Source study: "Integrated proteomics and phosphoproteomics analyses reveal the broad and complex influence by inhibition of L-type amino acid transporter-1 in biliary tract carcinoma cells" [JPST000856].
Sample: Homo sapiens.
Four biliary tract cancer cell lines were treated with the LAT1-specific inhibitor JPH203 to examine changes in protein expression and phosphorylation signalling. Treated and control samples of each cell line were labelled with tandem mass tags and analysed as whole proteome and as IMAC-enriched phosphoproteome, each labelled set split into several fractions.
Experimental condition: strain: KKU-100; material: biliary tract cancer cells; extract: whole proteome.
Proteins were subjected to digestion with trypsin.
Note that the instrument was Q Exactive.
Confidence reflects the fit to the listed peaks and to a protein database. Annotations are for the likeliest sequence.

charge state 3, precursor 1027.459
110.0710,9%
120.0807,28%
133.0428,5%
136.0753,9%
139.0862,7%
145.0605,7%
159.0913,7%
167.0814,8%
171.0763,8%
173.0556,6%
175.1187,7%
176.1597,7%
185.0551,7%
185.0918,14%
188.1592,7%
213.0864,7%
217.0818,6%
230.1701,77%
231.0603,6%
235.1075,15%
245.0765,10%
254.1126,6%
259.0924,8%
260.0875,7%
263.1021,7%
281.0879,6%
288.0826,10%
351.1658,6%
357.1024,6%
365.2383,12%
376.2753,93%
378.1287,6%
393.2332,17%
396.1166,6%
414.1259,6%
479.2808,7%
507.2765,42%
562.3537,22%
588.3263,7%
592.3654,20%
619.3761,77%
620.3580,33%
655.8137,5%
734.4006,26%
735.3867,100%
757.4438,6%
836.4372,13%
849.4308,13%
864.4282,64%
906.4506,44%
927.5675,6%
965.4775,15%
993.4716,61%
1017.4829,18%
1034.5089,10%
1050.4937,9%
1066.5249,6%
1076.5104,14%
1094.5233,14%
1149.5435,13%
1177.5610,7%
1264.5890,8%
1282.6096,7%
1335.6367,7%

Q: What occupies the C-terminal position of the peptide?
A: Lysine, written K.

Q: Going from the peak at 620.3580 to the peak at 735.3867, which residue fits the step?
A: The spacing comes out at 115.0287. That corresponds to aspartate (D), residue mass 115.0269.

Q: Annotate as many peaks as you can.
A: 120.0807 imm F | 136.0753 imm Y | 145.0605 GS internal | 159.0913 imm W | 173.0556 GD internal | 217.0818 DE-CO internal | 230.1701 whole tag | 231.0603 DD internal | 235.1075 DF-CO internal | 245.0765 DE internal | 259.0924 EE internal | 260.0875 SGD internal | 263.1021 DF internal | 288.0826 GDD internal | 365.2383 a1 | 376.2753 y1 | 378.1287 DDF internal | 393.2332 b1 | 479.2808 a2 | 507.2765 b2 | 562.3537 y2 | 592.3654 a3 | 619.3761 y3 | 620.3580 b3 | 734.4006 y4 | 735.3867 b4 | 836.4372 a5 | 849.4308 y5 | 864.4282 b5 | 906.4506 y6 | 965.4775 a6 | 993.4716 b6 | 1017.4829 y7-NH3 | 1034.5089 y7 | 1066.5249 a7 | 1076.5104 b7-H2O | 1094.5233 b7 | 1149.5435 y8 | 1177.5610 b8-H2O | 1264.5890 b9-H2O | 1282.6096 b9 | 1335.6367 b10-H2O

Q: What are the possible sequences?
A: {"[TMT6plex]-YNLDEETTSAGSGDDFDQGDN[Deamidated]GWK[TMT6plex]": "99%"}

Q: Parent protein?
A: Transmembrane 9 superfamily member 1 (TM9SF1, O15321), residues 268 to 291.

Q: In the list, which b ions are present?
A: b1, b2, b3, b4, b5, b6, b7 and b9.

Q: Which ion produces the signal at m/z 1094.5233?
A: Assignment for m/z 1094.5233: b7, i.e. the first 7 residues (YNLDEET), charge 1+.

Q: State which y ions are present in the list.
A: y1, y2, y3, y4, y5, y6, y7 and y8.